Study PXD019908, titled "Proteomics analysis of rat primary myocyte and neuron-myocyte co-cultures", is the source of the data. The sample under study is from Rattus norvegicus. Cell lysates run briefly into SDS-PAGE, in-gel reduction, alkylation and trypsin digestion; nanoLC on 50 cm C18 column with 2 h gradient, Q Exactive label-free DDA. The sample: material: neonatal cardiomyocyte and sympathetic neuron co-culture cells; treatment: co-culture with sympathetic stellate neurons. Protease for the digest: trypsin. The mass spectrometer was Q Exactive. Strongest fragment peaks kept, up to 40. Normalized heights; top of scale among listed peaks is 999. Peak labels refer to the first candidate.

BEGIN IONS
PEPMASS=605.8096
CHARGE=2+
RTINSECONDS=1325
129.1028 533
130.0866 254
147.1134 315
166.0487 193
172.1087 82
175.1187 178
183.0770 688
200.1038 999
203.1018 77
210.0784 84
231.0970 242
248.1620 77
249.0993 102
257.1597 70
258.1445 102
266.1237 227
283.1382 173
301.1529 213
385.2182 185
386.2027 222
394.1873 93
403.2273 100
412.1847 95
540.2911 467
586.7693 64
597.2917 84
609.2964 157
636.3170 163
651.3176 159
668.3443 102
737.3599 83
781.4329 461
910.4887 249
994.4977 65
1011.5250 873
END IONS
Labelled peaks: 147.1134 [y1], 403.2273 [y3], 540.2911 [y4], 668.3443 [y5], 781.4329 [y6], 910.4887 [y7], 1011.5250 [y8], 200.1038 [b2], 301.1529 [b3], 129.1028 [y1-H2O], 130.0866 [y1-NH3], 257.1597 [y2-H2O], 258.1445 [y2-NH3], 385.2182 [y3-H2O], 386.2027 [y3-NH3], 651.3176 [y5-NH3], 994.4977 [y8-NH3], 183.0770 [b2-NH3], 283.1382 [b3-H2O], 412.1847 [b4-H2O], 172.1087 [a2], 597.2917 [parent-NH3++], 203.1018 [int. TE-CO], 231.0970 [int. TE], 266.1237 [int. QH], 394.1873 [int. QHQ]
Ranking:
1) AQTELQHQQK: 99%
PTMs: none
Molecular formula: C50H83N17O18
Theoretical neutral mass: 1209.6102 Da
Precursor mass error: -4.6 ppm
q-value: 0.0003